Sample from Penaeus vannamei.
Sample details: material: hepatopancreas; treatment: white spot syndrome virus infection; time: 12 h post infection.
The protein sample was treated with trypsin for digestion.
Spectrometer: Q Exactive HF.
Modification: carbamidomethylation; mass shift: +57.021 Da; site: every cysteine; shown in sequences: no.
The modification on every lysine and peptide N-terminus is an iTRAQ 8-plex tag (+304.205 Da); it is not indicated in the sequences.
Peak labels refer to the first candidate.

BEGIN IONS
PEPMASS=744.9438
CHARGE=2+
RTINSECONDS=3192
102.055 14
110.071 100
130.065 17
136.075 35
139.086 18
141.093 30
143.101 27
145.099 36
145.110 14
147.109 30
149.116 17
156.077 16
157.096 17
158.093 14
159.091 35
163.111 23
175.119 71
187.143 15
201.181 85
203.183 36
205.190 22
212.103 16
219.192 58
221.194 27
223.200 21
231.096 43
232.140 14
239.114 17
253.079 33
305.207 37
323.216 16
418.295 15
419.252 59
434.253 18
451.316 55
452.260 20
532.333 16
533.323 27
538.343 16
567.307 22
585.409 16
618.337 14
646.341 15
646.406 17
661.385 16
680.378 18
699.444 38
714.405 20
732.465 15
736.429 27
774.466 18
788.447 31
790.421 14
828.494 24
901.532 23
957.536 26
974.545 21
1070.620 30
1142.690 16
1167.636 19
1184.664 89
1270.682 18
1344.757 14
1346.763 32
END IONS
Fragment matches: 102.06: imm E; 158.09: y1-NH3; 175.12: y1; 232.14: y2; 419.25: b1; 532.33: b2; 661.39: b3; 699.44: y7; 736.43: precursor-NH3²⁺; 790.42: b4; 828.49: y8; 957.54: y9; 974.55: b6; 1070.62: y10
Putative IDs:
1. NLEELAVALGR (high)
Modifications: only the fixed ones | Intensity explained: 22% | Bonds covered: 7 of 10 | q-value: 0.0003 | Protein match: long-chain-fatty-acid--CoA ligase (C7M84_021341, A0A3R7PWQ1) | Organism: Penaeus vannamei | Neutral mass: 1487.873 Da